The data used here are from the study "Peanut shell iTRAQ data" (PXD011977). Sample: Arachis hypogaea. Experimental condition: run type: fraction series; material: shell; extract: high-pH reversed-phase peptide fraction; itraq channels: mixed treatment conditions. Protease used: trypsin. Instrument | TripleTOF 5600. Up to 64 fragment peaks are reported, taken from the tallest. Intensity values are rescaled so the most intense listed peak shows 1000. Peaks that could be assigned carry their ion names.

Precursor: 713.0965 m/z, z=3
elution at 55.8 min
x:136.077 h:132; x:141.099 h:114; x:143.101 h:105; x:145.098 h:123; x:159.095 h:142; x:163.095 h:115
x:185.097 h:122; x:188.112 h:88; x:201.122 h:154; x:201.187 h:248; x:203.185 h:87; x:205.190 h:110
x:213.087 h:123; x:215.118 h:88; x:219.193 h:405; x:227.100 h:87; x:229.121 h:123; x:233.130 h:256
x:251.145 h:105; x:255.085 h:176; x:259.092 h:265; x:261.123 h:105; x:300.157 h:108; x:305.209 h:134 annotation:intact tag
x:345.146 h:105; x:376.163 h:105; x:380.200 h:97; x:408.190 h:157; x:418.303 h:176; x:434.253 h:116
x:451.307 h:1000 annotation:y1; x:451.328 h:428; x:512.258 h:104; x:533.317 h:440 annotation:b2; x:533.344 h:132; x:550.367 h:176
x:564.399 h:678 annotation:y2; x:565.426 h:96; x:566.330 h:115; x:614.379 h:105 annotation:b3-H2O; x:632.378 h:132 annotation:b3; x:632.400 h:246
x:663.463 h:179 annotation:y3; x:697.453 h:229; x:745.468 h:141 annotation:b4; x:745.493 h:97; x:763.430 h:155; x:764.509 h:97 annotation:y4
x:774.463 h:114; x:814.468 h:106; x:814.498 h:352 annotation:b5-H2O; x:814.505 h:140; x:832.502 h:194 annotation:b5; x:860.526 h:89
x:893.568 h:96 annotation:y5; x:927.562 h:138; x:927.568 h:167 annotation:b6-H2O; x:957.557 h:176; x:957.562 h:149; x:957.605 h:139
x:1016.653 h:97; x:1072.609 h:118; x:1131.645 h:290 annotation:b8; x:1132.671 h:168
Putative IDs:
- (+304.21)-LDVISIADLETVIK(+304.21) (prob. 0.99)
Error: -8.9 ppm; Bond coverage: 10 of 13; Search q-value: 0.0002; Neutral mass: 2136.268 Da; Order not shown by the fragments: L1-D2, I6-D8